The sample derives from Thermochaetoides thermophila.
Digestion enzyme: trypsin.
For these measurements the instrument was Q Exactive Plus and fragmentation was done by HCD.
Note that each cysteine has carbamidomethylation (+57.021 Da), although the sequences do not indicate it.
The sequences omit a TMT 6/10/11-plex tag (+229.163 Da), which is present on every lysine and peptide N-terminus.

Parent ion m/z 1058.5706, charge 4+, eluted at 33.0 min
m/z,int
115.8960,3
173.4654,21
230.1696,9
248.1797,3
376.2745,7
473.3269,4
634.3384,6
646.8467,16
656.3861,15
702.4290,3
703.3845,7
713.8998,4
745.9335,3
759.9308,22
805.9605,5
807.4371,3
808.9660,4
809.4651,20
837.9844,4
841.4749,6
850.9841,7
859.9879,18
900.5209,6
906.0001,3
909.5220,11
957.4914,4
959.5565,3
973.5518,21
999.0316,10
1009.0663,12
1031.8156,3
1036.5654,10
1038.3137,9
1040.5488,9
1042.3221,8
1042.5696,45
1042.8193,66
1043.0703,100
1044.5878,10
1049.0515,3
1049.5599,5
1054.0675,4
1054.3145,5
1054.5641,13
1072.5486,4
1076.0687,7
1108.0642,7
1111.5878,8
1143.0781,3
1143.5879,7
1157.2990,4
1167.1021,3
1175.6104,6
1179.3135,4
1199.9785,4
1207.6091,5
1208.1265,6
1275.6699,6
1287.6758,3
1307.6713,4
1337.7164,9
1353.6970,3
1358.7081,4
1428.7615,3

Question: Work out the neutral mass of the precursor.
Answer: 4230.253 Da, which is the difference m/z − 1.00728 multiplied by 4.

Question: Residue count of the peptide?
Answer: 31 amino acid residues.

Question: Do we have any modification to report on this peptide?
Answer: Yes, this peptide carries oxidation on M17.

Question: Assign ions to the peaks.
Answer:
mz,ion
376.2745,y1
807.4371,y5
656.3861,y7(2+)
713.8998,y8(2+)
805.9605,y10(2+)
841.4749,y11(2+)
906.0001,y12(2+)
999.0316,y14(2+)
1072.5486,y15(2+)
1108.0642,y16(2+)
1143.5879,y17(2+)
1207.6091,y18(2+)
1307.6713,y20(2+)
1199.9785,y27(3+)
634.3384,b4
646.8467,b8(2+)
703.3845,b9(2+)
759.9308,b10(2+)
809.4651,b11(2+)
859.9879,b12(2+)
909.5220,b13(2+)
973.5518,b14(2+)
1009.0663,b15(2+)
1044.5878,b16(2+)
1275.6699,b20(2+)
1040.5488,y15-CH4SO(2+)
1076.0687,y16-CH4SO(2+)
1111.5878,y17-CH4SO(2+)
1175.6104,y18-CH4SO(2+)
850.9841,b12-H2O(2+)
900.5209,b13-H2O(2+)
1042.5696,precursor-CH4SO(4+)
1054.0675,precursor-H2O(4+)
1054.3145,precursor-NH3(4+)
230.1696,tag ion
1042.8193,precursor-CH4SO(4+) iso1
1043.0703,precursor-CH4SO(4+) iso2
1054.5641,precursor-NH3(4+) iso1

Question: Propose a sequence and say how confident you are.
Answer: AAFDEGKDLLVTVQAAM(ox)GEEAAIDFKENTSK
How sure: 99%

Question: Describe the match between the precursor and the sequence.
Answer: m/z calculated: 1058.5708. Resulting error: -0.2 ppm.

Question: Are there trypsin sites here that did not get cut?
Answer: Cleavage did not occur after K7 and K26; the total is 2.

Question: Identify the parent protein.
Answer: Eukaryotic translation initiation factor 5A (CTHT_0029800, G0S8G5, Chaetomium thermophilum), residues 130 to 160.